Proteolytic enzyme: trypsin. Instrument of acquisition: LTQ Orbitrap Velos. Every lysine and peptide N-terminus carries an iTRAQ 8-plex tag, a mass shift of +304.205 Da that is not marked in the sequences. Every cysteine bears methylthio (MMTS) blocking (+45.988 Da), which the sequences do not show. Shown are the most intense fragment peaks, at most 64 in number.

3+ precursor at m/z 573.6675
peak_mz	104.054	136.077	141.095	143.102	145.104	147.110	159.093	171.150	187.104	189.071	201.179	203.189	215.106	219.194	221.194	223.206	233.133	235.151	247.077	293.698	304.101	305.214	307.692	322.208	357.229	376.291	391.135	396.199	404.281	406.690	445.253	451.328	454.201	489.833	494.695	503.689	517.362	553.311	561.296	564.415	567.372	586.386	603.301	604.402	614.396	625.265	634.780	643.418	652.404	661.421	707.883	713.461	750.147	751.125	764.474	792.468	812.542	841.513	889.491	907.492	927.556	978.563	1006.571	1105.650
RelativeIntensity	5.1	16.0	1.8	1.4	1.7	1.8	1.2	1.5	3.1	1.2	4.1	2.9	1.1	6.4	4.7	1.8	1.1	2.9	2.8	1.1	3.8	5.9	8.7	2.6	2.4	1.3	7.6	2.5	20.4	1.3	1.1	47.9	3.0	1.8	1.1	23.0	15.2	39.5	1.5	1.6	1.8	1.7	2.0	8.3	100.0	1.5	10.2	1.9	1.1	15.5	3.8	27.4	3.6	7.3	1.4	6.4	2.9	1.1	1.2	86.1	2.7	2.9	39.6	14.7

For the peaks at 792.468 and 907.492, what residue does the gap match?
Spacing 115.024 -> aspartate (D), residue mass 115.027.

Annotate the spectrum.
* 104.054 = imm(M)
* 136.077 = imm(Y)
* 189.071 = int GM
* 215.106 = int DV
* 247.077 = int MD
* 304.101 = int GMD
* 305.214 = tag ion
* 307.692 = y2^2+
* 357.229 = y3^2+
* 376.291 = a1
* 391.135 = int SGMD
* 404.281 = b1
* 451.328 = y1
* 517.362 = b2
* 586.386 = b3-H2O
* 604.402 = b3
* 614.396 = y2
* 643.418 = b4-H2O
* 661.421 = b4
* 713.461 = y3
* 764.474 = a5
* 792.468 = b5
* 812.542 = y4
* 889.491 = b6-H2O
* 907.492 = b6
* 927.556 = y5
* 978.563 = a7
* 1006.571 = b7
* 1105.650 = b8

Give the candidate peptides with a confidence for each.
VLSGMDVVYK (99%)

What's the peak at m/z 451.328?
m/z 451.328 is assigned as y1, that is, the last residue (K), charge 1+.

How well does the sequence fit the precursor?
The calculated m/z is 573.6705, so the error is -5.3 ppm.

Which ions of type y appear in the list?
y1, y2, y3, y4 and y5.